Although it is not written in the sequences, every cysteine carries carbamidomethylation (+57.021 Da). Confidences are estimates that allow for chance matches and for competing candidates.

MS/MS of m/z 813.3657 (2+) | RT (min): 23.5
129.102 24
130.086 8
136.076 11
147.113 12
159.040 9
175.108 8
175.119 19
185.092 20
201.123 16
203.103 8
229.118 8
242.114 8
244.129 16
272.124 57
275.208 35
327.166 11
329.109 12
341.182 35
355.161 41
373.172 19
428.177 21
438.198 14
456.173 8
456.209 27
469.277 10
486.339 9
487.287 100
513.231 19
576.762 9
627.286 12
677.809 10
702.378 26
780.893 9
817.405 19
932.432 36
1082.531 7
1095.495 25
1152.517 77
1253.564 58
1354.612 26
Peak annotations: 147.113: y1 | 275.208: y2 | 487.287: y4 | 702.378: y6 | 817.405: y7 | 932.432: y8 | 1095.495: y9 | 1152.517: y10 | 576.762: y10++ | 1253.564: y11 | 627.286: y11++ | 1354.612: y12 | 677.809: y12++ | 159.040: b1 | 272.124: b2 | 373.172: b3 | 129.102: y1-H2O | 130.086: y1-NH3 | 469.277: y4-H2O | 355.161: b3-H2O | 456.209: b4-H2O | 513.231: b5-H2O | 244.129: a2 | 175.108: internal TT-CO | 185.092: internal TT-H2O | 203.103: internal TT | 341.182: internal PDK | 428.177: internal DSQP | 136.076: Imm-Y
Candidate peptides: {"[Carbamyl]-DLTTGYDDSQPDKK": "confident, 99%"}
Calculated mass: 1624.7217 Da | Error: -3.0 ppm | Matched intensity: 87% | Observed mass: 1624.717 Da | Residues whose order the peaks leave open: S9-Q10, P11-D12

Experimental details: The biological material was derived from Homo sapiens. Sample details: clinical group: histologically normal; time: adult; material: natural killer cells; extract: basic reversed-phase peptide fractionation; method: basic reversed-phase fractionation, LTQ Orbitrap Elite; fraction: 02. Proteolytic enzyme: trypsin. Acquired with HCD fragmentation.